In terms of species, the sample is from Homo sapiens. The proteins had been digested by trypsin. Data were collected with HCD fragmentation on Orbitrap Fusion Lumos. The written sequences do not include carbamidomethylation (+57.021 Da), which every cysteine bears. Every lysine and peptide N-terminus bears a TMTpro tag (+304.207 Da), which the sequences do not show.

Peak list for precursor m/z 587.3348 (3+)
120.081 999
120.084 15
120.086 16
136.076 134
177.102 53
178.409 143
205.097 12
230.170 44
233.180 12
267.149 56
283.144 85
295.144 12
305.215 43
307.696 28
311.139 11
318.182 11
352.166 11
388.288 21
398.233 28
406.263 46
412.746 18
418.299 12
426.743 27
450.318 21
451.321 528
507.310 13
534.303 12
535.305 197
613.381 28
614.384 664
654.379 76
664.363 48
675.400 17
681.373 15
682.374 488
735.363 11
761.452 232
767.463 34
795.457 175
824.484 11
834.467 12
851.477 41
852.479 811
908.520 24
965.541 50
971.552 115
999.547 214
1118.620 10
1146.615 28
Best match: TEFLGFFYK
Certainty: 99%
Mods: only the fixed ones
Chemical formula: C75[13C]14H128N12[15N]4O20
Calculated monoisotopic mass: 1758.9842 Da
Mass error: -0.9 ppm
Share of listed intensity explained: 92%
Bond coverage: 8 of 8
Protein match: Serine/threonine-protein phosphatase 4 regulatory subunit 3A (PPP4R3A, Q6IN85)
Protein positions: 471-479
Species: Homo sapiens
Measured neutral mass: 1758.983 Da
Order not fixed by the main ion series: none
Annotation:
m/z 120.081: imm. F
m/z 136.076: imm. Y
m/z 177.102: internal GF-CO
m/z 205.097: internal GF
m/z 267.149: internal FF-CO
m/z 283.144: internal FY-CO
m/z 295.144: internal FF
m/z 305.215: cleaved tag
m/z 307.696: y2^2
m/z 311.139: internal FY
m/z 318.182: internal FLG
m/z 352.166: internal GFF
m/z 406.263: b1
m/z 451.321: y1
m/z 507.310: a2
m/z 535.305: b2
m/z 614.384: y2
m/z 654.379: a3
m/z 664.363: b3-H2O
m/z 682.374: b3
m/z 761.452: y3
m/z 767.463: a4
m/z 795.457: b4
m/z 824.484: a5
m/z 834.467: b5-H2O
m/z 852.479: b5
m/z 908.520: y4
m/z 965.541: y5
m/z 971.552: a6
m/z 999.547: b6
m/z 1118.620: a7
m/z 1146.615: b7